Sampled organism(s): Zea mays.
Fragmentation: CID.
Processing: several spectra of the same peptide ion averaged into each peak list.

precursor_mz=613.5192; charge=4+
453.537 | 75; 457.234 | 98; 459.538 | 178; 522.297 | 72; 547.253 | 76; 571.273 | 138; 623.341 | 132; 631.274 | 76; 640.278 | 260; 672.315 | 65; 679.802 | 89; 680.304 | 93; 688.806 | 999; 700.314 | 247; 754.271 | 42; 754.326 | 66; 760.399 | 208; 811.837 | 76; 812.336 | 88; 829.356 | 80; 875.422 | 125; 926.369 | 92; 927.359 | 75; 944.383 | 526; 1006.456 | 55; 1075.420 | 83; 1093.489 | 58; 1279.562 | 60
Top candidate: KAEGANEEDMPGESMDHTSFIR
Estimated confidence: confident, 99%
Not ruled out: n/a
Formula: C100H155N29O39S2; Monoisotopic mass: 2450.0478 Da; Bonds covered: 13 of 21; Order not shown by the fragments: K1-A5, G12-E13, S19-R22
Explained peaks: 688.81 = y12(2+); 944.38 = b9; 640.28 = y11(2+); 700.31 = b7; 760.40 = y6; 459.54 = y12(3+); 571.27 = b6; 623.34 = y5; 875.42 = y7; 457.23 = b5; 680.30 = y12-18(2+) M+1; 926.37 = b9-18; 679.80 = y12-18(2+); 812.34 = b8-17; 1075.42 = b10; 829.36 = b8; 547.25 = y9(2+); 811.84 = y14(2+); 631.27 = y11-18(2+); 927.36 = b9-17; 522.30 = y4; 754.33 = y13(2+); 672.32 = a7; 1279.56 = y11; 1093.49 = y9; 1006.46 = y8